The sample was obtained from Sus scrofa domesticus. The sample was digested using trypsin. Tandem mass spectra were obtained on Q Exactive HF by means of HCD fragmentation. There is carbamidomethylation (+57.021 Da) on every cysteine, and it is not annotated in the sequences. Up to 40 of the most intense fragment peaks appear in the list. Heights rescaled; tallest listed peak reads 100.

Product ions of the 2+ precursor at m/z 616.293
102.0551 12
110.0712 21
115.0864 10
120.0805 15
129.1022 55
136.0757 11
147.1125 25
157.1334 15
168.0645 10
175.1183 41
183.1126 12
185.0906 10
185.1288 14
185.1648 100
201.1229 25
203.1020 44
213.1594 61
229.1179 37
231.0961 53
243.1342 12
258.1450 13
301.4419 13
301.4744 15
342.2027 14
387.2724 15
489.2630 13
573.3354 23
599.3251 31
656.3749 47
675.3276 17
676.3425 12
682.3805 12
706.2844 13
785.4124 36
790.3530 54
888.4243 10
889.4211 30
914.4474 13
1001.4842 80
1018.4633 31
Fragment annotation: 102.0551 [imm. E] | 175.1183 [y1] | 203.1020 [a2] | 231.0961 [b2] | 387.2724 [y3] | 656.3749 [y6] | 785.4124 [y7] | 914.4474 [y8] | 1001.4842 [y9]
Likeliest peptide: TESEEGPDVLR
Est. probability: 99%
Modified residues: none
Intensity explained: 32%
Bond coverage: 6 of 10
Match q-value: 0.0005
Neutral mass: 1230.571 Da